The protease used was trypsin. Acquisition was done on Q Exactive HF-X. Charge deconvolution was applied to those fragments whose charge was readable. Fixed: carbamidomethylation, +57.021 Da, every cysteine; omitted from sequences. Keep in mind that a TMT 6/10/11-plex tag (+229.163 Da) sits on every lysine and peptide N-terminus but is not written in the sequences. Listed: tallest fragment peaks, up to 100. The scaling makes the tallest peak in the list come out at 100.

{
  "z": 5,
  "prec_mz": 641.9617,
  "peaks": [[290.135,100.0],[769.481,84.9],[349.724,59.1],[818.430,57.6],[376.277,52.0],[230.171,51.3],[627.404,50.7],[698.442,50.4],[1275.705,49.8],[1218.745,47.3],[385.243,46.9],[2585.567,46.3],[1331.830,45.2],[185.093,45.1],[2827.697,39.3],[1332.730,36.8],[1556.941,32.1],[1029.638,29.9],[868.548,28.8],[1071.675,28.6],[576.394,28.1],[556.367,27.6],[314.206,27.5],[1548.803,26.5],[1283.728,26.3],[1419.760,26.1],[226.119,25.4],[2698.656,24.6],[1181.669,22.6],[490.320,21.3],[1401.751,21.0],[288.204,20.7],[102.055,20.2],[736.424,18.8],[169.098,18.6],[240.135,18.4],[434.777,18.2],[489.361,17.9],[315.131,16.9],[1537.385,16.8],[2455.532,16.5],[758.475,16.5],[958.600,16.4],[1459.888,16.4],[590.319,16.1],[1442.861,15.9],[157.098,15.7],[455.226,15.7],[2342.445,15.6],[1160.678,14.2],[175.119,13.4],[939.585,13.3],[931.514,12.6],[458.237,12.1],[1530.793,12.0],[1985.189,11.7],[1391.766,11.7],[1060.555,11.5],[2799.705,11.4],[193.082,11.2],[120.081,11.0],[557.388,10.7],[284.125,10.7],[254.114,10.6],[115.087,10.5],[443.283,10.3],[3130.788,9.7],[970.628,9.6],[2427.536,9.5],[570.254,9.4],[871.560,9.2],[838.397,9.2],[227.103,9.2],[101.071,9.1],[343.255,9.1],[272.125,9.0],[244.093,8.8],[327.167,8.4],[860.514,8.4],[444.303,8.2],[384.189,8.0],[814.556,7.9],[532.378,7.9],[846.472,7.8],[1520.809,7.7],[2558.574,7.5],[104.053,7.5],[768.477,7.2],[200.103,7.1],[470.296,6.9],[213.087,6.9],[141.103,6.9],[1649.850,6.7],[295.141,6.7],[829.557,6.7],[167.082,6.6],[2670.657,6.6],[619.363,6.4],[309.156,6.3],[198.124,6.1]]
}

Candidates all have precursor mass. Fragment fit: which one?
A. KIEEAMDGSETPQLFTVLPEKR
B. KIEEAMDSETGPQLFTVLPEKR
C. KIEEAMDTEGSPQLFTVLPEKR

KIEEAMDGSETPQLFTVLPEKR, choice A.

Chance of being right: 0.90
Lower-ranked matches: IKEEAMDGSETPQLFTVLPEKR, probability 0.05
Fragment ions for the leading candidate: 101.071 = immonium Q, 102.055 = immonium E, 104.053 = immonium M, 120.081 = immonium F, 175.119 = y1, 230.171 = tag ion, 309.156 = internal TPQ-H2O, 314.206 = internal TVL, 327.167 = internal TPQ, 532.378 = y2, 758.475 = y4, 829.557 = b3, 871.560 = y5, 958.600 = b4, 970.628 = y6, 1029.638 = b5, 1071.675 = y7, 1160.678 = b6, 1218.745 = y8, 1275.705 = b7, 1331.830 = y9, 1332.730 = b8, 1391.766 = a9, 1401.751 = b9-H2O, 1419.760 = b9, 1442.861 = y10-NH3, 1459.888 = y10, 1520.809 = a10, 1530.793 = b10-H2O, 1548.803 = b10, 1556.941 = y11, 1649.850 = b11